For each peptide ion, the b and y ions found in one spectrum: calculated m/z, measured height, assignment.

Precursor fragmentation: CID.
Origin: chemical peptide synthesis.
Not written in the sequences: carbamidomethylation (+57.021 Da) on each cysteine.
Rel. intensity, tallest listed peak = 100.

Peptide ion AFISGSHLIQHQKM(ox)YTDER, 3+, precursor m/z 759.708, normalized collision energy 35
219.113 1 b2
304.162 28 y2
332.197 2 b3
342.153 1 y5++
350.674 1 b7++
407.216 1 b8++
419.188 2 y3
419.229 2 b4
476.250 1 b5
479.719 1 y7++
520.236 1 y4
543.748 1 y8++
563.282 1 b6
596.317 1 b11++
612.277 5 y9++
660.346 4 b12++
676.307 2 y10++
683.299 3 y5
700.341 5 b7
724.394 11 b13++
732.849 11 y11++
789.391 6 y12++
797.912 1 b14++
813.425 4 b8
830.335 4 y6
857.920 9 y13++
879.443 2 b15++
901.436 7 y14++
926.509 4 b9
929.947 20 y15++
929.967 20 b16++
958.430 4 y7
973.463 56 y16++
987.481 100 b17++
1052.002 4 b18++
1054.568 4 b10
1086.488 2 y8
1191.627 3 b11
1223.547 1 y9
1319.686 1 b12
1351.606 1 y10
1447.781 1 b13
1464.690 1 y11
1577.774 1 y12
1757.879 1 b15

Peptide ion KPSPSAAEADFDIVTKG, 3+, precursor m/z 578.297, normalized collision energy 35
204.134 3 y2
226.155 1 b2
249.140 1 b5++
259.171 1 y5++
284.658 1 b6++
305.182 7 y3
313.187 1 b3
320.177 2 b7++
384.698 8 b8++
390.219 1 y7++
404.250 9 y4
410.240 2 b4
420.217 20 b9++
447.732 2 y8++
477.730 23 b10++
483.251 3 y9++
497.272 2 b5
517.334 5 y5
547.772 41 y10++
551.264 15 b11++
568.309 8 b6
583.290 1 y11++
608.778 11 b12++
618.809 1 y12++
632.361 9 y6
639.346 5 b7
662.325 2 y13++
665.320 13 b13++
714.854 41 b14++
754.367 1 y15++
765.378 100 b15++
768.389 9 b8
779.430 7 y7
802.894 2 y16++
829.425 5 b16++
839.426 3 b9
894.457 8 y8
954.453 2 b10
965.494 2 y9
1094.536 1 y10
1165.573 1 y11
1216.548 1 b12
1329.632 1 b13
1428.701 1 b14

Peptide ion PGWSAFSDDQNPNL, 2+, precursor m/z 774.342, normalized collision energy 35
246.145 1 y2
341.161 4 b3
343.198 42 y3
428.193 6 b4
457.241 12 y4
499.230 10 b5
585.299 4 y5
646.298 45 b6
700.326 31 y6
733.330 16 b7
815.353 7 y7
848.357 13 b8
902.385 41 y8
963.384 5 b9
1049.453 17 y9
1091.443 21 b10
1120.491 8 y10
1205.486 100 b11
1207.523 9 y11
1302.539 1 b12
1416.582 1 b13
1450.623 1 y13